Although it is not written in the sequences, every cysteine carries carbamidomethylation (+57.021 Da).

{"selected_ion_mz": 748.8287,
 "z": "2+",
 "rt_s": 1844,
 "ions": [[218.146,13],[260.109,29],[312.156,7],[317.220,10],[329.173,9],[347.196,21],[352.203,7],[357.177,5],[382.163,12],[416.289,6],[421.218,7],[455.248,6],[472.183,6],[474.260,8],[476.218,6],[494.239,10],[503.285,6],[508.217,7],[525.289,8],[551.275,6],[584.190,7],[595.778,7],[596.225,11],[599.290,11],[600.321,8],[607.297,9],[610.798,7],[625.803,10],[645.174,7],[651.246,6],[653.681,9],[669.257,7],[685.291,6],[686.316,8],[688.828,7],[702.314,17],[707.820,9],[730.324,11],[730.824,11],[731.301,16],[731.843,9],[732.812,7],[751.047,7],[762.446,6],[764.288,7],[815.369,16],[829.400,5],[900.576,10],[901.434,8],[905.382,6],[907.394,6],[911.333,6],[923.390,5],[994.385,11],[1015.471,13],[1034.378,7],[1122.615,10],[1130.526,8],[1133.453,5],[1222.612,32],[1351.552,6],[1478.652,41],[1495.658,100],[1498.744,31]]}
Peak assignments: y2 +AK (218.146), y3 +E (347.196), y5 +GV (503.285), y8 +PWD (901.434), b5 (596.225), b8 +PWD (994.385), y12-NH3 (1351.552), b3-H2O (352.203), b9-NH3 (1034.378), b10-NH3 (1133.453)
Peptide matches: {"QLQSDPWDGVEAK plus an aluminium ion in place of three protons (+23.958 Da), site not determined": "doubtful, 35%", "none of these": "leaning, 65%"}

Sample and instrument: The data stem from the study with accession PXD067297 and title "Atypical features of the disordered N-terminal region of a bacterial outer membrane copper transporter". organism=Caulobacter vibrioides NA1000. Sample conditions: strain: NA1000; medium: PYE. Enzyme: trypsin. Recorded on timsTOF Pro.